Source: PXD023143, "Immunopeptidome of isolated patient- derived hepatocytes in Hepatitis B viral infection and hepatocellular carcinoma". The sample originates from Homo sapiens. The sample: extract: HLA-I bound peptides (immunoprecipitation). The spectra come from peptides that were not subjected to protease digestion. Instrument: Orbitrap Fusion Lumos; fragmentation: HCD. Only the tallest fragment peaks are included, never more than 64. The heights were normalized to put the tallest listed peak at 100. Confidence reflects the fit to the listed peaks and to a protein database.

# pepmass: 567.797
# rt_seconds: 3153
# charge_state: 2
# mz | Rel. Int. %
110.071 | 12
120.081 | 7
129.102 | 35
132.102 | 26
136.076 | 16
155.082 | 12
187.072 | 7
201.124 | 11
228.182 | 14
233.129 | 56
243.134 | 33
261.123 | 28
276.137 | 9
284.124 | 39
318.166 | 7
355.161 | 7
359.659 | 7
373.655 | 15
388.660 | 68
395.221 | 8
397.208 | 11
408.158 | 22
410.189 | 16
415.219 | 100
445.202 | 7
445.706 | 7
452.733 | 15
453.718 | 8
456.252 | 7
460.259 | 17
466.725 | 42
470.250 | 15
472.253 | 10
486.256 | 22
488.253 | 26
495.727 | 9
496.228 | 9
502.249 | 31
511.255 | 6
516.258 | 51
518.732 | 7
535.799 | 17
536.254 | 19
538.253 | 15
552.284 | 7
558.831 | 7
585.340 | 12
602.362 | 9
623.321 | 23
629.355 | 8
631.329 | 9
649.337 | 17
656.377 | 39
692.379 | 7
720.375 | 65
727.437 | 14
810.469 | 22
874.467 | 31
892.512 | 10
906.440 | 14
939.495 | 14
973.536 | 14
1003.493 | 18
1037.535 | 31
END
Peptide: PYM[+15.9949]KLAPGEL [near certain, 99%]
PTMs: oxidation on M3
Elemental formula: C52H83N11O15S
Monoisotopic mass: 1133.5791 Da
Backbone bonds with an ion: 8 of 9
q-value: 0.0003
Species: Homo sapiens
Order not shown by the fragments: G8-E9
Assignments: y1 132.102, immonium Y 136.076, int. PG 155.082, int. GE 187.072, a2 233.129, y2-H2O 243.134, b2 261.123, int. M[+15.9949]K 276.137, int. PGE 284.124, y3 318.166, int. APGE 355.161, y4-H2O 397.208, b3 408.158, y4 415.219, int. M[+15.9949]KLA 460.259, b4-CH4SO 472.253, y5 486.256, b9^2 502.249, p-CH4SO^2 535.799, b4 536.254, int. YM[+15.9949]KL 552.284, b5-CH4SO 585.340, b5-H2O 631.329, b5 649.337, b6-CH4SO 656.377, a6 692.379, b6 720.375, y7 727.437, y8-CH4SO 810.469, b9-CH4SO 939.495, y9-CH4SO 973.536, b9 1003.493, y9 1037.535